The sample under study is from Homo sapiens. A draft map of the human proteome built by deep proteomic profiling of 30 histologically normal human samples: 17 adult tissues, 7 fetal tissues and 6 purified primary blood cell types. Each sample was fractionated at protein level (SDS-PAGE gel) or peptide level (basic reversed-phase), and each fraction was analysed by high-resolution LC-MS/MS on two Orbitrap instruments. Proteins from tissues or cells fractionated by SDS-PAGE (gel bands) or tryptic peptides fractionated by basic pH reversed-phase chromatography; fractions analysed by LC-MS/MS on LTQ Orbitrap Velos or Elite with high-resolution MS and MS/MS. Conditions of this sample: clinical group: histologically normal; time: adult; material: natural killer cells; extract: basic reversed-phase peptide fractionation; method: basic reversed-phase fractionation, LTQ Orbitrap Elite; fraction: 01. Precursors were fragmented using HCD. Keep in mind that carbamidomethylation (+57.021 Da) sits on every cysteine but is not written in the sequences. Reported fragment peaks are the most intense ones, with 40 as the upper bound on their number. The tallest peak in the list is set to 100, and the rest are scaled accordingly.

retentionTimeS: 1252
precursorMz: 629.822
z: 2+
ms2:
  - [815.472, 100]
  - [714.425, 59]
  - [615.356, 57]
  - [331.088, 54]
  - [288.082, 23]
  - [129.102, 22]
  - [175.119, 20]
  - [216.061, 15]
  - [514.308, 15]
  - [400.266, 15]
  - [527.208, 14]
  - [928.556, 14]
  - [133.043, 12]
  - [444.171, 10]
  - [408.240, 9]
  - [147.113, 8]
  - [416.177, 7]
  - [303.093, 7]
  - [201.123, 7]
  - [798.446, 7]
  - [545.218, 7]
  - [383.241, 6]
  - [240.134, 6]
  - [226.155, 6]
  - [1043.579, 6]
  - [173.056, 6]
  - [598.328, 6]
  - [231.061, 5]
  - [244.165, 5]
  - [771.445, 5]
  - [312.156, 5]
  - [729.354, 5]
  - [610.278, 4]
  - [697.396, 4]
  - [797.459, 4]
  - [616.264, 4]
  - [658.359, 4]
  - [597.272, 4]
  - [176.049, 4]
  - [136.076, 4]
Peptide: [Carbamyl]-GDDLTVTNPKR (confidence 0.99)
Elemental formula: C51H87N17O20 | Intensity explained: 79% | Bonds covered: 8 of 10 | Precursor neutral mass: 1257.629 Da
Ion assignments: {"y1": 175.12, "internal TV": 201.12, "b2": 216.06, "internal PK": 226.16, "internal DD": 231.06, "a3": 303.09, "b3": 331.09, "y3-NH3": 383.24, "y3": 400.27, "y7++": 408.24, "a4": 416.18, "b4": 444.17, "y4": 514.31, "b5-H2O": 527.21, "b5": 545.22, "y5-NH3": 598.33, "y5": 615.36, "y6-NH3": 697.40, "y6": 714.43, "y7-H2O": 797.46, "y7-NH3": 798.45, "y7": 815.47, "y8": 928.56, "y9": 1043.58}